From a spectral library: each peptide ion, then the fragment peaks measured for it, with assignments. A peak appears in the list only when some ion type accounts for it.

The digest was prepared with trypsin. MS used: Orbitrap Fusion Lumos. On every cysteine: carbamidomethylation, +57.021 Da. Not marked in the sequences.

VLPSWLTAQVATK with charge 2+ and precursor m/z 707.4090
(129.102;6) <y1-H2O>
(147.112;10) <y1>
(157.097;21) <internal-PS-CO>
(159.091;38) <immonium W>
(185.092;37) <internal-PS>
(185.164;45) <a2>
(213.159;14) <b2>
(248.161;13) <y2>
(274.118;9) <internal-SW>
(319.197;19) <y3>
(353.160;33) <internal-PSW-H2O>
(371.171;37) <internal-PSW>
(400.218;6) <internal-TAQV>
(418.265;15) <y4>
(484.255;15) <internal-LPSW>
(546.324;11) <y5>
(585.302;6) <internal-PSWLT>
(617.360;31) <y6>
(656.340;6) <internal-PSWLTA>
(718.408;100) <y7>
(813.478;7) <y8-H2O>
(831.492;67) <y8>
(1000.548;9) <y9-NH3>
(1017.572;60) <y9>
(1086.589;11) <y10-H2O>
(1104.603;41) <y10>
(1183.650;9) <y11-H2O>
(1201.658;100) <y11>
Certainty: 99%

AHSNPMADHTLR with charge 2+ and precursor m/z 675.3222
(110.071;17) <immonium H>
(175.119;7) <y1>
(181.108;20) <a2>
(209.103;84) <b2>
(225.097;6) <internal-HS>
(278.124;15) <b3-H2O>
(288.202;3) <y2>
(296.134;19) <b3>
(339.141;3) <internal-HSN>
(389.249;3) <y3>
(392.167;10) <b4-H2O>
(410.176;8) <b4>
(526.309;47) <y4>
(630.803;4) <y11-H2O 2+>
(641.335;7) <y5>
(712.372;11) <y6>
(843.414;9) <y7>
(923.443;6) <y8-NH3>
(940.465;100) <y8>
(1037.480;3) <y9-NH3>
(1054.507;38) <y9>
(1141.540;86) <y10>
(1278.589;11) <y11>
Certainty: 99%

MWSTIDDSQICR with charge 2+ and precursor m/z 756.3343
(104.053;13) <immonium M>
(159.091;17) <immonium W>
(175.119;15) <y1>
(290.131;78) <a2>
(318.126;36) <b2>
(335.149;8) <y2>
(405.159;5) <b3>
(448.234;6) <y3>
(488.194;7) <b4-H2O>
(576.289;5) <y4>
(663.323;44) <y5>
(778.349;31) <y6>
(893.376;61) <y7>
(1006.460;31) <y8>
(1107.509;34) <y9>
(1176.526;7) <y10-H2O>
(1194.540;100) <y10>
Certainty: 99%

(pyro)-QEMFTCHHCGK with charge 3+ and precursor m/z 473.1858
(104.053;56) <immonium M>
(110.071;13) <immonium H>
(120.081;62) <immonium F>
(129.102;21) <y1-H2O>
(130.086;6) <y1-NH3>
(147.112;8) <y1>
(204.134;12) <y2>
(213.087;11) <a2>
(221.128;11) <internal-FT-CO>
(241.081;14) <b2>
(249.122;6) <internal-FT>
(251.121;29) <internal-MF-CO>
(262.085;6) <internal-TC>
(275.124;8) <internal-HH>
(279.116;6) <internal-MF>
(298.095;13) <internal-CH>
(364.164;33) <y3>
(372.122;18) <b3>
(391.144;9) <y6-NH3 2+>
(399.145;7) <internal-TCH>
(435.155;8) <internal-CHH>
(501.222;41) <y4>
(536.200;6) <internal-TCHH>
(638.282;54) <y5>
(798.310;64) <y6>
(881.346;21) <y7-H2O>
(899.358;100) <y7>
(1028.416;28) <y8-H2O>
(1046.427;85) <y8>
(1177.466;18) <y9>
Certainty: 99%